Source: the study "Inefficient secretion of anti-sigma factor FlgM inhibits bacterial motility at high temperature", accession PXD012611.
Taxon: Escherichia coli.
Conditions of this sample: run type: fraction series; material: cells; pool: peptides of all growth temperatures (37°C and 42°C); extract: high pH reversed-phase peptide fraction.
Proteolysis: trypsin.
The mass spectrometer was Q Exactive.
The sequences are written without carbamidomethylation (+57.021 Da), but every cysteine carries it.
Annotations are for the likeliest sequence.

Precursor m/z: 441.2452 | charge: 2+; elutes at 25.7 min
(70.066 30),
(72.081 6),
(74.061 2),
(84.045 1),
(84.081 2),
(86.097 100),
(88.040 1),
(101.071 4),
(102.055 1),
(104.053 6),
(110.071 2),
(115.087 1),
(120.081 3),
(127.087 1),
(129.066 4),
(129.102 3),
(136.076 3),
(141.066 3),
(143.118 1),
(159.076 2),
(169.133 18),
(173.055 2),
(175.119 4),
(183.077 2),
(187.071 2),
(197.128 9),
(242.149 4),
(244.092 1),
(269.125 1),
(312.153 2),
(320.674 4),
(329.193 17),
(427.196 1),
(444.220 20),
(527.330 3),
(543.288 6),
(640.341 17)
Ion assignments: 175.12 y1 +R | 329.19 y3 +GP | 444.22 y4 +N(+0.98) | 543.29 y5 +V | 640.34 y6 +P | 320.67 y6^2 | 129.07 b2 +AG | 242.15 b3 +L | 427.20 y4-NH3 | 101.07 a2 | 169.13 PV-CO internal | 173.06 N(+0.98)G internal | 197.13 PV internal | 312.15 PVN(+0.98) internal | 70.07 immonium P | 72.08 immonium V | 86.10 immonium L/I
Match: AGLPVN(+0.98)GPR
Probability correct: 0.99
Modifications: deamidation on N6; Share of listed intensity explained: 86%; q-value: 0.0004; Source protein: 3-dehydroquinate synthase (aroB, Q8X824); Taxon: Escherichia coli; Order not shown by the fragments: A1-G2, G7-P8